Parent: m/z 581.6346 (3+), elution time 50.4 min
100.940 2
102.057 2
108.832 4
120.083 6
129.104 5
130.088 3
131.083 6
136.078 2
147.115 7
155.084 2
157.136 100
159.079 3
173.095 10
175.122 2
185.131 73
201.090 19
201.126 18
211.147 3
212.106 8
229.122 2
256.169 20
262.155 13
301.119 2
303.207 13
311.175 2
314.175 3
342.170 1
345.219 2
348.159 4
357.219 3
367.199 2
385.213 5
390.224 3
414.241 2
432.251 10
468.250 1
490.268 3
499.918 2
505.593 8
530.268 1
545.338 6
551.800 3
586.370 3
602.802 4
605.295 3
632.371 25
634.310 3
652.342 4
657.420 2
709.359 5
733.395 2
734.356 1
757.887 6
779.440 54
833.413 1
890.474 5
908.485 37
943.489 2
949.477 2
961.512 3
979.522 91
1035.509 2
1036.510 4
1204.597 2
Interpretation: DIPNVGDDALKDLDSR
How sure: fairly high, 90%
Calculated monoisotopic mass: 1741.8483 Da; Explained intensity: 11%; From protein: DNA-directed RNA polymerase subunit beta (rpoB, A0A1D2JV75); Protein positions: 810-825; Observed mass: 1741.882 Da; Order taken from the database: D1-I2, G6-L10, L13-D14
Peaks accounted for: 175.12 [y1 +R], 262.16 [y2 +S], 490.27 [y4 +LD], 605.30 [y5 +D], 733.40 [y6 +K], 367.20 [y6(2+)], 1204.60 [y11], 602.80 [y11(2+)], 652.34 [y12(2+) +V], 709.36 [y13(2+) +N], 757.89 [y14(2+) +P], 505.59 [y14(3+)], 229.12 [b2 +DI], 201.13 [a2]

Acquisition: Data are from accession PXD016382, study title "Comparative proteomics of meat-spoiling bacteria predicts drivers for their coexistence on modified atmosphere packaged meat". Sample details: material: bacterial cells; medium: meat simulation medium; time: exponential growth phase. Enzymatic digestion was performed using trypsin. The instrument in this experiment was Q Exactive HF-X; ions were fragmented by HCD.